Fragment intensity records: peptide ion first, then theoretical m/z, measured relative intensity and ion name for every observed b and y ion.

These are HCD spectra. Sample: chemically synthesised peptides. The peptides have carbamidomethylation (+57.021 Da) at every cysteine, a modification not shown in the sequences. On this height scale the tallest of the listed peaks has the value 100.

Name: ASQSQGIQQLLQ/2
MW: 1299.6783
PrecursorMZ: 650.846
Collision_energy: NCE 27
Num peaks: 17
147.076 100 y1
159.076 1 b2
260.160 62 y2
287.135 5 b3
373.245 8 y3
374.167 8 b4
501.303 9 y4
502.226 7 b5
559.247 7 b6
629.362 15 y5
672.331 17 b7
799.467 6 y7
800.390 10 b8
928.448 32 b9
1014.558 3 y9
1041.532 39 b10
1154.616 18 b11

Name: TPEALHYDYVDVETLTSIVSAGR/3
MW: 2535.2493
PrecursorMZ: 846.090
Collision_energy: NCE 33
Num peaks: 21
175.119 16 y1
199.108 6 b2
232.140 5 y2
303.178 14 y3
390.210 36 y4
489.278 62 y5
602.362 30 y6
652.793 7 b11++
689.394 66 y7
702.328 6 b12++
790.442 100 y8
817.373 7 b14++
903.526 27 y9
1004.573 27 y10
1133.616 17 y11
1169.582 7 y21++
1181.576 5 b22++
1189.552 7 b10
1304.579 18 b11
1403.648 9 b12
1532.690 7 b13

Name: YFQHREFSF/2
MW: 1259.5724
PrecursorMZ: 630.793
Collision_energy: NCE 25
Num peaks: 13
166.086 13 y1
253.118 23 y2
311.139 23 b2
431.204 12 b6++
439.198 15 b3
475.728 26 y7++
504.738 45 b7++
548.254 100 b8++
549.262 41 y8++
685.330 24 y5
822.389 70 y6
861.400 10 b6
950.448 64 y7

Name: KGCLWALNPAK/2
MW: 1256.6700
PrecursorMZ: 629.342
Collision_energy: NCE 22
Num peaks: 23
147.113 43 y1
186.124 9 b2
218.150 6 y2
315.203 100 y3
346.154 11 b3
415.223 4 b7++
429.246 30 y4
459.238 27 b4
472.245 22 b8++
520.771 25 b9++
536.784 6 y9++
542.330 14 y5
556.289 15 b10++
565.295 2 y10++
613.367 39 y6
645.318 26 b5
716.355 16 b6
799.446 30 y7
829.439 27 b7
912.530 11 y8
943.482 78 b8
1111.572 36 b10
1129.582 66 y10

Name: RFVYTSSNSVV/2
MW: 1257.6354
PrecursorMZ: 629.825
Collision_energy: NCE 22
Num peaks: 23
118.086 7 y1
217.155 18 y2
304.187 4 y3
334.182 1 b5++
377.698 1 b6++
403.245 12 b3
418.230 1 y4
421.214 1 b7++
478.235 7 b8++
505.262 1 y5
521.751 100 b9++
566.309 13 b4
571.285 17 b10++
592.294 2 y6
667.356 11 b5
693.341 2 y7
754.388 7 b6
841.420 7 b7
856.405 2 y8
955.463 10 b8
955.473 10 y9
1042.495 41 b9
1141.564 9 b10

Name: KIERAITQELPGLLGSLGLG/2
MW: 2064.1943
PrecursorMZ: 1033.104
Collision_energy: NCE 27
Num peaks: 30
189.123 3 y2
246.145 4 y3
359.229 5 y4
371.229 4 b3
446.261 2 y5
503.282 12 y6
527.330 2 b4
591.846 5 b10++
598.367 4 b5
616.366 17 y7
640.372 3 b11++
668.883 9 b12++
711.451 23 b6
725.425 26 b13++
781.967 33 b14++
810.478 21 b15++
812.499 6 b7
853.994 44 b16++
883.525 99 y10
910.536 53 b17++
939.046 85 b18++
940.557 9 b8
995.588 87 b19++
996.609 12 y11
1069.600 19 b9
1182.684 100 b10
1279.737 4 b11
1336.758 4 b12
1449.842 10 b13
1562.927 4 b14

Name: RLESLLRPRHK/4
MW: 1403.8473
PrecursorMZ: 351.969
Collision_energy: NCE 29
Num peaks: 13
147.113 35 y1
270.192 44 b2
374.568 6 b9+++
399.235 23 b3
403.759 36 y6++
420.255 100 b10+++
440.273 10 y3
460.301 20 y7++
486.267 18 b4
503.817 64 y8++
537.326 9 y4
561.349 6 b9++
568.338 34 y9++

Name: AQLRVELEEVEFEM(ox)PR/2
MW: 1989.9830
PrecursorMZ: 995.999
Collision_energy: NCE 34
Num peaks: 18
175.119 30 y1
200.103 71 b2
272.172 61 y2
313.187 21 b3
419.207 20 y3
469.288 28 b4
534.788 22 b9++
584.322 19 b10++
648.843 15 b11++
695.318 19 y5
697.399 43 b6
923.429 16 y7
939.526 44 b8
1068.568 74 b9
1167.637 25 b10
1296.679 90 b11
1443.748 12 b12
1572.790 100 b13

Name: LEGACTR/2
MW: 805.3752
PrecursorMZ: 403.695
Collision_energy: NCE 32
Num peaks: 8
175.119 12 y1
243.134 13 b2
276.167 6 y2
300.155 1 b3
436.197 6 y3
507.234 2 y4
564.256 100 y5
693.298 41 y6

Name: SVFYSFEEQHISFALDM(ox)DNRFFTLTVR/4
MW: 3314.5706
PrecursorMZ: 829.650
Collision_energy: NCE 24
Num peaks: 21
175.119 8 y1
187.108 82 b2
334.176 51 b3
497.239 9 b4
577.327 9 y9++
584.271 5 b5
708.359 7 y11++
765.872 6 y12++
776.392 4 y19+++
819.406 14 y20+++
822.414 6 y13++
857.933 9 y14++
862.420 18 y21+++
911.443 34 y22+++
931.467 8 y15++
940.453 97 y23+++
974.983 15 y16++
994.808 61 y24+++
1031.525 9 y17++
1043.831 100 y25+++
1100.054 5 y18++

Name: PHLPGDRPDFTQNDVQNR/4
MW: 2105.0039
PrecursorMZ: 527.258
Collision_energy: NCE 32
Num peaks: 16
175.119 20 y1
235.119 100 b2
289.162 21 y2
348.203 30 b3
417.220 99 y3
493.246 34 b9++
516.289 47 y4
530.915 6 b14+++
566.780 31 b10++
617.304 24 b6
631.316 30 y5
681.333 17 b12++
738.355 6 b13++
745.359 32 y6
745.361 32 y12++
795.868 14 b14++

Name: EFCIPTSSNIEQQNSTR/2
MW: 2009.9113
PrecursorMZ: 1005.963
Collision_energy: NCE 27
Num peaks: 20
175.119 1 y1
276.167 1 y2
277.118 3 b2
363.199 2 y3
437.149 36 b3
477.242 3 y4
550.233 5 b4
605.300 2 y5
731.350 29 y13++
733.359 5 y6
787.892 4 y14++
862.401 9 y7
867.907 1 y15++
975.485 3 y8
1089.528 4 y9
1176.560 6 y10
1263.592 7 y11
1364.640 4 y12
1461.693 100 y13
1574.777 4 y14

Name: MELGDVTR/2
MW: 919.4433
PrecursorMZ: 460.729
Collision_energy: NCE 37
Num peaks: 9
175.119 34 y1
261.090 46 b2
276.167 10 y2
374.174 3 b3
375.235 64 y3
490.262 11 y4
547.283 70 y5
660.367 100 y6
789.410 36 y7